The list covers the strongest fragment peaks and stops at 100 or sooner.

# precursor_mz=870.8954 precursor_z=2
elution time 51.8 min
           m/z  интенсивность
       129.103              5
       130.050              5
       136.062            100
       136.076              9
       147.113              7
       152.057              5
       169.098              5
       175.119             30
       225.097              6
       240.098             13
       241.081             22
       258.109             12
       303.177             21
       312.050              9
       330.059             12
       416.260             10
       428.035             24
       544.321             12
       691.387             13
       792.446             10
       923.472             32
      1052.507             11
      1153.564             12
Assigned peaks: 130.05 [b_1]; 175.12 [y_1]; 240.10 [internal EQ-H2O]; 241.08 [b_2-H2O]; 258.11 [internal EQ]; 303.18 [y_2]; 416.26 [y_3]; 544.32 [y_4]; 691.39 [y_5]; 792.45 [y_6]; 923.47 [y_7]; 1052.51 [y_8]; 1153.56 [y_9]
Suggested sequence: (ac)-SEQNSTEMTFQIQR - 0.98
Modified residues: acetylation on the N-terminus
Molecular formula: C71H113N21O28S
Organism: Klebsiella pneumoniae
Precursor neutral mass: 1739.776 Da

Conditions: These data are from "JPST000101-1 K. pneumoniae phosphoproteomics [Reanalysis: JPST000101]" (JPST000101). This sample is of Klebsiella pneumoniae origin. The sample: extract: phosphopeptide enrichment. The protein sample was treated with trypsin for digestion. Instrument of acquisition: TripleTOF 5600.